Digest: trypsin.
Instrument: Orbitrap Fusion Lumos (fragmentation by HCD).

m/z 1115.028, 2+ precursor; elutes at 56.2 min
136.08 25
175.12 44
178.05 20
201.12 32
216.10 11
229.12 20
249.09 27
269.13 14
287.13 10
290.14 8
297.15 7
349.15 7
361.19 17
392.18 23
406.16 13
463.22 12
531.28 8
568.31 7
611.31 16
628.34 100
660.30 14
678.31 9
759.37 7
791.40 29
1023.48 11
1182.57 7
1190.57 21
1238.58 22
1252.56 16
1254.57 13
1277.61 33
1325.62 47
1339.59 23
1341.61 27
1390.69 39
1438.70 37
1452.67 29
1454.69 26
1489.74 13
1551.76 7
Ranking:
* DLYANTVLSGGS(fo)TMYPGIADR (confidence 80%)
Measured neutral mass: 2228.041 Da
Ion assignments:
136.08 → Y immonium
175.12 → y1
201.12 → a2
216.10 → int NT
229.12 → b2
269.13 → int ANT-H2O
287.13 → int ANT
290.14 → y2
349.15 → int YAN
361.19 → y3
392.18 → b3
463.22 → b4
611.31 → y6-NH3
628.34 → y6
660.30 → b6-H2O
678.31 → b6
759.37 → b7-H2O
791.40 → y7
1023.48 → y9
1252.56 → y12
1339.59 → y13
1452.67 → y14